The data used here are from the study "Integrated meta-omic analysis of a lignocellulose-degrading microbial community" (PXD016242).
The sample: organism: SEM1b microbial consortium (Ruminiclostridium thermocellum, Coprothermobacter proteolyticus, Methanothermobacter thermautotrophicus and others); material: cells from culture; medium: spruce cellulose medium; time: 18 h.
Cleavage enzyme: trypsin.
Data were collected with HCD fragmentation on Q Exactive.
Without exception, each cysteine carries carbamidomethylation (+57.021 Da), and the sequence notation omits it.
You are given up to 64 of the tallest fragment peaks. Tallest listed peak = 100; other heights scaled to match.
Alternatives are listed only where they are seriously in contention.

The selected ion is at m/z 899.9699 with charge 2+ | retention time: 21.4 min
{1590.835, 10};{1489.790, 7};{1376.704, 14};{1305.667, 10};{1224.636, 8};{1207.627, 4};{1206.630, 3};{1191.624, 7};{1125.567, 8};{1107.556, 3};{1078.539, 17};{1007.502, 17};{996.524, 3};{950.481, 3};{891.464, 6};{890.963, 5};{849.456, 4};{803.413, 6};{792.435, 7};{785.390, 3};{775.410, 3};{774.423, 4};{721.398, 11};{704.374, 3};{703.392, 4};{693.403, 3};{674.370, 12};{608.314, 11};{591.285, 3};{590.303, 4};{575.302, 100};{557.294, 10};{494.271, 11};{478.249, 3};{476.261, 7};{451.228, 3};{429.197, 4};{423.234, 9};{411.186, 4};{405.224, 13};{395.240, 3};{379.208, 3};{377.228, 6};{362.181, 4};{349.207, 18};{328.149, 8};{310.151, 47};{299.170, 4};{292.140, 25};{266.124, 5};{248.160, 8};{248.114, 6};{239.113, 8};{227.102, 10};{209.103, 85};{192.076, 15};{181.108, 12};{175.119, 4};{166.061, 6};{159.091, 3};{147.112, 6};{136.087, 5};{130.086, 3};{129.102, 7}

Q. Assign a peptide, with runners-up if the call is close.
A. AHTIANLAGFEVPETTK (confidence 0.99)

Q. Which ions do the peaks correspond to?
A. 147.11 (y1), 248.16 (y2), 349.21 (y3), 478.25 (y4), 575.30 (y5), 674.37 (y6), 803.41 (y7), 950.48 (y8), 1007.50 (y9), 1078.54 (y10), 1191.62 (y11), 1305.67 (y12), 1376.70 (y13), 1489.79 (y14), 1590.84 (y15), 209.10 (b2), 310.15 (b3), 423.23 (b4), 494.27 (b5), 608.31 (b6), 721.40 (b7), 792.44 (b8), 849.46 (b9), 996.52 (b10), 1125.57 (b11), 1224.64 (b12), 129.10 (y1-H2O), 130.09 (y1-NH3), 557.29 (y5-H2O), 292.14 (b3-H2O), 405.22 (b4-H2O), 476.26 (b5-H2O), 590.30 (b6-H2O), 591.29 (b6-NH3), 703.39 (b7-H2O), 704.37 (b7-NH3), 774.42 (b8-H2O), 775.41 (b8-NH3), 1107.56 (b11-H2O), 1206.63 (b12-H2O), 181.11 (a2), 395.24 (a4), 693.40 (a7), 890.96 (parent-H2O^2), 227.10 (int PE), 239.11 (int HT), 299.17 (int IAN), 328.15 (int PET), 429.20 (int PETT), 891.46 (parent-H2O^2 13C), 1207.63 (b12-H2O 13C)

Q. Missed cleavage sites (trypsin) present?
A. Zero missed sites.

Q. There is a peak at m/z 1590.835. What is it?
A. The signal at m/z 1590.835 is annotated y15: the last 15 residues (TIANLAGFEVPETTK), charge 1+.

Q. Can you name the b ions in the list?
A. b2, b3, b4, b5, b6, b7, b8, b9, b10, b11 and b12.